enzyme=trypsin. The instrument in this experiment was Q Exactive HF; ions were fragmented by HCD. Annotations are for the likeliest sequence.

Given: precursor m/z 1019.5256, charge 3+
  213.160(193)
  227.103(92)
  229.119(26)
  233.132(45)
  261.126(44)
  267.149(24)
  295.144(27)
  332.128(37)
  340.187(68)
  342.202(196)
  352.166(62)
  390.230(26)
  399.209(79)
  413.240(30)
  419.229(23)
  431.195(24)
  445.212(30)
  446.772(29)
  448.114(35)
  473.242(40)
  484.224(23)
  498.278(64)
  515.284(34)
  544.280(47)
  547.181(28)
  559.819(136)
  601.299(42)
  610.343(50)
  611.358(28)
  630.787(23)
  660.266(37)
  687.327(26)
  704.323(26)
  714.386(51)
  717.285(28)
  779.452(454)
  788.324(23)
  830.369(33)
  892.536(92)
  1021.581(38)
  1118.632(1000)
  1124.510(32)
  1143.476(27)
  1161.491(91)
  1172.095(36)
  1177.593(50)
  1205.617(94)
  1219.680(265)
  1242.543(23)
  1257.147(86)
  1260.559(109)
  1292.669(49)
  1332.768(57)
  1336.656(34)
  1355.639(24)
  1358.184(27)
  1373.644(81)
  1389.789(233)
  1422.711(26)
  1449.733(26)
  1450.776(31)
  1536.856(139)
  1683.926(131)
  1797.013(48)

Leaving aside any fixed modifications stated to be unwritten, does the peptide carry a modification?
Yes. Reportable: carbamidomethylation on C8.

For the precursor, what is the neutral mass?
3055.555 Da; that is (m/z − 1.00728) times 3.

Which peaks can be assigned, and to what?
y3 (399.209), y4 (498.278), y5 (611.358), y7 (779.452), y7²⁺ (390.230), y8 (892.536), y8²⁺ (446.772), y9 (1021.581), y10 (1118.632), y10²⁺ (559.819), y11 (1219.680), y11²⁺ (610.343), y12 (1332.768), y13 (1389.789), y14 (1536.856), y15 (1683.926), y16 (1797.013), y21²⁺ (1172.095), y23²⁺ (1257.147), y24²⁺ (1292.669), y25²⁺ (1358.184), y26²⁺ (1422.711), b2 (213.160), b3 (342.202), b4 (473.242), b5 (544.280), b6 (601.299), b7 (714.386), b11 (1161.491), b12 (1260.559), b13 (1373.644), b11-H2O (1143.476), b12-H2O (1242.543), b13-H2O (1355.639), PE internal (227.103), VE internal (229.119), FF-CO internal (267.149), FF internal (295.144), EMA internal (332.128), PEL internal (340.187), FFG internal (352.166), FGLT internal (419.229), VEMA internal (431.195), C(cam)DGD internal (448.114)

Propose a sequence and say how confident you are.
LVEMAGLC(cam)DGDVIFFGLTPELPAIVSHR (prob. 0.99)

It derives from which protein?
Cyanophycin synthetase (cphA', Q0KDJ9), residues 620 to 647.

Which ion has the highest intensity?
The identity of the m/z 1118.632 peak is y10: the last 10 residues (PELPAIVSHR), charge 1+.